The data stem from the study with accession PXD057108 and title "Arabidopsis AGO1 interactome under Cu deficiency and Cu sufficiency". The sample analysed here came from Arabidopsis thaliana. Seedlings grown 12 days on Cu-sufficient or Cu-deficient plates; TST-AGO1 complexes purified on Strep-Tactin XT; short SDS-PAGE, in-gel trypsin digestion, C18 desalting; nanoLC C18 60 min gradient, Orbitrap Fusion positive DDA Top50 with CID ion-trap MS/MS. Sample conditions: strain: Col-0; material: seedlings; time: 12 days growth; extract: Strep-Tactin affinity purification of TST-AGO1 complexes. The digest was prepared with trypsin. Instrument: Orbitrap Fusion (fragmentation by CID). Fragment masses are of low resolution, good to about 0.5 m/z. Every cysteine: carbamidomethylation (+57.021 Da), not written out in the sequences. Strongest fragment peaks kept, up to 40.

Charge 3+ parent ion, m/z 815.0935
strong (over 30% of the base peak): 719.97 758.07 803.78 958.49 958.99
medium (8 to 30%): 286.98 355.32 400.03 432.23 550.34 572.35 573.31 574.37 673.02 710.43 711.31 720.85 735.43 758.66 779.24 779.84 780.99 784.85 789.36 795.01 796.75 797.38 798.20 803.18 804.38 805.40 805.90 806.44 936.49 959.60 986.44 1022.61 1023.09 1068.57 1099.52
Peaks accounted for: y5 = 573.31, y6 = 710.43, y9 = 1068.57, y11^2 = 673.02, y13^2 = 779.24, y16^2 = 958.99, y17^2 = 1022.61, y18^3 = 719.97, y19^3 = 758.07, b4 = 400.03, b9 = 986.44, b10 = 1099.52, b10^2 = 550.34, y5+i = 574.37
Ranked matches:
- NGDLKPYVVLYLDQDHPLSTR	fairly high, 90%
Modifications: none
Chemical formula: C110H171N29O34
Theoretical neutral mass: 2442.2543 Da
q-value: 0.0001
Measured neutral mass: 2442.259 Da
Residues whose order the peaks leave open: N1-G2, P6-V8, Y11-L12, D13-D15, P17-R21